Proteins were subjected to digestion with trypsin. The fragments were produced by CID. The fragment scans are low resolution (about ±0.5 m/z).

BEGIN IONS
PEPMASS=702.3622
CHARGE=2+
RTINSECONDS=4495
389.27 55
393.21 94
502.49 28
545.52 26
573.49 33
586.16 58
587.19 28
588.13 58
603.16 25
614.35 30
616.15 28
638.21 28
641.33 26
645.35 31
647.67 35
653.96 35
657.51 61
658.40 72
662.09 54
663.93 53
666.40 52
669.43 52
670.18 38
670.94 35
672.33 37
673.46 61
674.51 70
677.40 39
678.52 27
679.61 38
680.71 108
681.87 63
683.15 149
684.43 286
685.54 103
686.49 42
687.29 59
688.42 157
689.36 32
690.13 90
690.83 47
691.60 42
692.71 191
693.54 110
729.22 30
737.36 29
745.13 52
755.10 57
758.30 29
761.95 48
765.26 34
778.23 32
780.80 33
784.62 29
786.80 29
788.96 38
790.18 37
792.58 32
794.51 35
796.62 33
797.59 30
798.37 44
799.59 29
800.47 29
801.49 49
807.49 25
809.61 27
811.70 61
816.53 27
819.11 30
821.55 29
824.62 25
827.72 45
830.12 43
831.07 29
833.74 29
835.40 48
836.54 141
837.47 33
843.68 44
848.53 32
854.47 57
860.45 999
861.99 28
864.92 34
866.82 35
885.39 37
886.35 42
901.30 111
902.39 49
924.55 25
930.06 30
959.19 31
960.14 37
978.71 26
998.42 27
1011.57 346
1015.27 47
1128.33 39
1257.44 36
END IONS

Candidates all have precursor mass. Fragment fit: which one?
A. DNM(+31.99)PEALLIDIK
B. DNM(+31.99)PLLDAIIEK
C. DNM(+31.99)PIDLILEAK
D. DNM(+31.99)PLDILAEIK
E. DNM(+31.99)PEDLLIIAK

B

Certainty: probable
Fragment annotation: 389.27 [y3] | 393.21 [b3] | 502.49 [y4] | 573.49 [y5] | 586.16 [b5-NH3] | 587.19 [b5-NH3 isotope] | 688.42 [y6] | 689.36 [y6 isotope] | 801.49 [y7] | 885.39 [b8-NH3] | 1011.57 [y9]